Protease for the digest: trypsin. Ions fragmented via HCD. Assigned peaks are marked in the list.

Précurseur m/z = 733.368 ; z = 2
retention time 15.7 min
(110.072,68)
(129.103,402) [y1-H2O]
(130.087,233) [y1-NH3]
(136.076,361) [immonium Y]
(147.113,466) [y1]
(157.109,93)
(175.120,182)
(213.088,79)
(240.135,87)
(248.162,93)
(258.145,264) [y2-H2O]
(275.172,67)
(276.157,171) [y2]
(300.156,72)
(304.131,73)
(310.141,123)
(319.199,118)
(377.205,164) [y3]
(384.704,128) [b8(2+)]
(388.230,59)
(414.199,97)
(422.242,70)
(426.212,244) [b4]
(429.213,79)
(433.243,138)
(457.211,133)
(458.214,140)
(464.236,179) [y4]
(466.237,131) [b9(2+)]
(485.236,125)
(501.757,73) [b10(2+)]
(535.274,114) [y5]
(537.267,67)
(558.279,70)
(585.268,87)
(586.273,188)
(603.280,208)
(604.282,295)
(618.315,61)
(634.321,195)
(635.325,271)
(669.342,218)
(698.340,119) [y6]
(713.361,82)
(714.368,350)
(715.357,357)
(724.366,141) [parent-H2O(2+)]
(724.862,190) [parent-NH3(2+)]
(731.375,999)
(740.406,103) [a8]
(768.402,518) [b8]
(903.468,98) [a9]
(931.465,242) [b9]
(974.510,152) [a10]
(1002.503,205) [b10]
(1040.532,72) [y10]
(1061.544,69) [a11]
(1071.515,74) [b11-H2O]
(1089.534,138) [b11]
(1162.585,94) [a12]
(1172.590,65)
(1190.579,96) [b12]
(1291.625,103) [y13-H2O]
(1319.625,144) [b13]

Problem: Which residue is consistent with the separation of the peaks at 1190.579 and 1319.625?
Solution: The step is 129.046; glutamate (E) has residue mass 129.043 and matches it.

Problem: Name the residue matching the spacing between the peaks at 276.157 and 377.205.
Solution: Spacing 101.048 -> threonine (T), residue mass 101.048.

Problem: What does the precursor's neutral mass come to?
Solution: From (m/z − 1.00728) × 2 we get 1464.721 Da.

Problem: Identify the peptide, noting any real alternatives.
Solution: RPGDATAVYASTEK - near certain

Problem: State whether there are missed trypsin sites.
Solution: Zero missed sites.

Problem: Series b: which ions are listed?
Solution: b4, b8, b9, b10, b11, b12 and b13.